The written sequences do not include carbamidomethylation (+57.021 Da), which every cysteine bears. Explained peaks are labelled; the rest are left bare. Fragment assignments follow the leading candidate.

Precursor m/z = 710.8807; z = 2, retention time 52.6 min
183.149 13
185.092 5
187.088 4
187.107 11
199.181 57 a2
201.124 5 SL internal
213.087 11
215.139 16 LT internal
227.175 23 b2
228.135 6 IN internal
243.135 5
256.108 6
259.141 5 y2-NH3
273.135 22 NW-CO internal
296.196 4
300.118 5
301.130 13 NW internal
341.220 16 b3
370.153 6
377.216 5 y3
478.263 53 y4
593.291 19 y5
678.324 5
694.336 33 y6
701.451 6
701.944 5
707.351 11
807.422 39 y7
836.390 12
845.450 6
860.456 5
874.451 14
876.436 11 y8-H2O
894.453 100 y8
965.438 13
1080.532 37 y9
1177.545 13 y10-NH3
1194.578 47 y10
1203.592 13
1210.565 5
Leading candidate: LINWSLTDTTTR
Assignment confidence: 0.90
Close rivals: none
Chemical formula: C62H101N17O21 | Theoretical neutral mass: 1419.7358 Da | Share of listed intensity explained: 76% | Measured neutral mass: 1419.747 Da | Residues the ladder does not order: T10-R12

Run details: Urea denaturation, TCEP reduction, chloroacetamide alkylation, LysC and trypsin digestion, C18 stage-tip desalting; nanoLC (C18, 120 min gradient) on Q Exactive, DDA, HCD. Experimental condition: organism: Escherichia coli prey with Bdellovibrio bacteriovorus predator; strain: B. bacteriovorus HD100 Δbd0875 on E. coli S17-1; material: empty bdelloplasts enriched by Percoll gradient; genotype: predator deletion of bd0875 (MIDAS adhesin). The digesting enzyme was trypsin. MS instrument: Q Exactive | fragmentation: HCD.